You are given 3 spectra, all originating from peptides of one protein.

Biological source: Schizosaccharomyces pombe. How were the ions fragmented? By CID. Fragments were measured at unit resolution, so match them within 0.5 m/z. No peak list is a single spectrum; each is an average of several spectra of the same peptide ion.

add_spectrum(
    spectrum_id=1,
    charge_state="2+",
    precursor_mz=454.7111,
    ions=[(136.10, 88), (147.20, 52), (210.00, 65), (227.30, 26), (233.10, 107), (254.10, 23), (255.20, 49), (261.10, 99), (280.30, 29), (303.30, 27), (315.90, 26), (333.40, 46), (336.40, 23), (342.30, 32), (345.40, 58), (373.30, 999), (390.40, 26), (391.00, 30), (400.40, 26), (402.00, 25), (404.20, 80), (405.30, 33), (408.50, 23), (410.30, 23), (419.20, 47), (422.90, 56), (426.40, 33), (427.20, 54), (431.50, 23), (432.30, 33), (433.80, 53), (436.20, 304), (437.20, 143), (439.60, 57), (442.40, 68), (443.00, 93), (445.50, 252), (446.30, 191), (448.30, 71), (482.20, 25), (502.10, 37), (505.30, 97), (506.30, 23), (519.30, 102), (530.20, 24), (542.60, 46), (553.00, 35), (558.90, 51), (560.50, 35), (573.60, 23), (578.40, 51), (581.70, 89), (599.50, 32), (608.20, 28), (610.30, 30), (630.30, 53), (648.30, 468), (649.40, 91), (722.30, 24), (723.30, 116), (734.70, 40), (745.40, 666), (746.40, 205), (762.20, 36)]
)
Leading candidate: YPEDAWK
How sure: 99%
Identified fragments: {"y1": 147.20, "a2": 233.10, "b2": 261.10, "y6^2": 373.30, "y3": 404.20, "prec-18^2": 445.50, "b4": 505.30, "b4 iso1": 506.30, "y4": 519.30, "y5-18": 630.30, "y5": 648.30, "y5 iso1": 649.40, "y6": 745.40, "y6 iso1": 746.40}

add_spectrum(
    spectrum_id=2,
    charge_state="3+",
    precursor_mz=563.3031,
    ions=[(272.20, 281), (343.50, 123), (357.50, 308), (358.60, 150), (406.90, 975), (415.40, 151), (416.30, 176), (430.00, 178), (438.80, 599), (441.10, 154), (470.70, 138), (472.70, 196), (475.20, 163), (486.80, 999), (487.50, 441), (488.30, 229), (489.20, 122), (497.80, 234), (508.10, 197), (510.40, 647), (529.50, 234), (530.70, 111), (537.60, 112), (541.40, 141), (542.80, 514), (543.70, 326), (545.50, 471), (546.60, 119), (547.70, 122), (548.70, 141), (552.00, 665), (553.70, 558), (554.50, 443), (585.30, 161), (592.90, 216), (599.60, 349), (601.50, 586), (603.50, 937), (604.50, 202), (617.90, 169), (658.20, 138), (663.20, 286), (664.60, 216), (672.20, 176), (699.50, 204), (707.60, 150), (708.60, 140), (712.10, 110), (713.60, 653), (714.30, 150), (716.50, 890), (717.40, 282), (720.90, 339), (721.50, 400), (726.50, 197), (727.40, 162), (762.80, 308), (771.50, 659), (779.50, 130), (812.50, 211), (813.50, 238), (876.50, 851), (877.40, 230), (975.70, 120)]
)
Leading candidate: VHHLPEVC[Carbamidomethyl]INQLTK
How sure: 99%
Identified fragments: {"b6^2": 357.50, "b7^2": 406.90, "y7^2": 438.80, "b8^2": 486.80, "y10^2": 601.50, "y5": 603.50, "y5 iso1": 604.50, "y11^2": 658.20, "b11^2": 664.60, "y6-17": 699.50, "b12-18^2": 712.10, "b6": 713.60, "y6": 716.50, "y6 iso1": 717.40, "b12^2": 720.90, "y12^2": 726.50, "b13^2": 771.50, "b7": 812.50, "y7": 876.50, "y7 iso1": 877.40, "y8": 975.70}

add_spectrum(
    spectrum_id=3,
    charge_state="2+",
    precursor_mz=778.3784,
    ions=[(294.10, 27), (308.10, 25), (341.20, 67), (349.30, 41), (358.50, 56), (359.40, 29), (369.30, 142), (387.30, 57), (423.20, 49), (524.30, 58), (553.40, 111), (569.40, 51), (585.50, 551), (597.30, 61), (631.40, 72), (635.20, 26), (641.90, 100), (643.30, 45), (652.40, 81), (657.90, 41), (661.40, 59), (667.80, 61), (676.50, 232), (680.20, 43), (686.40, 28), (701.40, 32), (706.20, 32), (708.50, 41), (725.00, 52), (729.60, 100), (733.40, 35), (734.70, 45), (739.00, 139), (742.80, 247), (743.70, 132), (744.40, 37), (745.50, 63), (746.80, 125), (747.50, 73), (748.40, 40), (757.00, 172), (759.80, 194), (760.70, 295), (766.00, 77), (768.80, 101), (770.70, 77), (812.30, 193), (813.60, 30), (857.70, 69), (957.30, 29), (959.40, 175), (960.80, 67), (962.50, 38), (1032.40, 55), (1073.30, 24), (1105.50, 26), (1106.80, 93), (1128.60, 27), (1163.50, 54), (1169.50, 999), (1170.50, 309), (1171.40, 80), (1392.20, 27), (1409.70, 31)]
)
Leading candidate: VSSLPLFC[Carbamidomethyl]QTEM[Oxidation]K
How sure: 99%
Identified fragments: {"y2": 294.10, "b4-18": 369.30, "b4": 387.30, "y3": 423.20, "y4": 524.30, "a6": 569.40, "y9^2": 585.50, "b6": 597.30, "y5-17": 635.20, "y10^2": 641.90, "y5": 652.40, "y11-18^2": 676.50, "b7": 744.40, "y6": 812.30, "y7": 959.40, "b9": 1032.40, "y9": 1169.50, "y9 iso1": 1170.50, "b12": 1409.70}

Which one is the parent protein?
NuA4 acetyltransferase complex subunit Tra2 (tra2, Q10064).